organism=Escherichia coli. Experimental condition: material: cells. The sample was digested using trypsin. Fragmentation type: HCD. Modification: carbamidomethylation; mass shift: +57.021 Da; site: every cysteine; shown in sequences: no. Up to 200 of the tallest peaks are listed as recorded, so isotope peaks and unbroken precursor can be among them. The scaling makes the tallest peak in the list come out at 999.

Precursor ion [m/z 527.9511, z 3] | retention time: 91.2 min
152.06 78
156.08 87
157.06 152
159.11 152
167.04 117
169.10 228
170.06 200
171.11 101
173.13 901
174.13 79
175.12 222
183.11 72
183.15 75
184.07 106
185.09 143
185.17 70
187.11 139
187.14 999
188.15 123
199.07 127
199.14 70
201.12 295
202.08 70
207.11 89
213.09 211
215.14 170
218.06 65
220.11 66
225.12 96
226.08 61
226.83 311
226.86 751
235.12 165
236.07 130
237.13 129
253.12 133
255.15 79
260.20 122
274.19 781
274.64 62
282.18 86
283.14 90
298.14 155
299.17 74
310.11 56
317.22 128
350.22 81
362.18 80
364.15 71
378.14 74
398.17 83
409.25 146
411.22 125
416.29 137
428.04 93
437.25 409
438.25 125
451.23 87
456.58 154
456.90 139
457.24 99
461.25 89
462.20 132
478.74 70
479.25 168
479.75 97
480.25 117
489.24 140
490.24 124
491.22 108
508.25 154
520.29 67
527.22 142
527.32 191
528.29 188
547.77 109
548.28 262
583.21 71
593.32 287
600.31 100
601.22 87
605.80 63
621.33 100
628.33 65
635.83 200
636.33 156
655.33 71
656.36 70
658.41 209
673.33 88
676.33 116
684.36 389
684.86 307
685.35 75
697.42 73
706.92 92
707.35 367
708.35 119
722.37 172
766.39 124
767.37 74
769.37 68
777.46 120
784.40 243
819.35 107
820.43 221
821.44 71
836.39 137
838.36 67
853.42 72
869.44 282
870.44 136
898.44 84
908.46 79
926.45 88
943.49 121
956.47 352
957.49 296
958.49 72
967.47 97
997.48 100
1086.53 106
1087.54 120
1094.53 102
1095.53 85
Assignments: 175.12 [y1], 187.14 [a2], 188.15 [a2 M+1], 215.14 [b2], 274.19 [y2], 282.18 [int IPA], 411.22 [int PALE], 451.23 [int ALEH], 479.25 [y8++], 548.28 [int PALEH], 600.31 [y10++], 635.83 [y11++], 636.33 [y11++ M+1], 684.36 [y12++], 684.86 [y12++ M+1], 707.35 [y6], 708.35 [y6 M+1], 820.43 [y7], 821.44 [y7 M+1], 957.49 [y8], 958.49 [y8 M+1], 1086.53 [y9], 1087.54 [y9 M+1]
Best match: TIPALEHLNGFDVR
Certainty: 99%
Modifications: none | Chemical formula: C71H112N20O21 | Monoisotopic mass: 1580.8311 Da | Mass error: +0.2 ppm | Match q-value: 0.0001 | Measured neutral mass: 1580.831 Da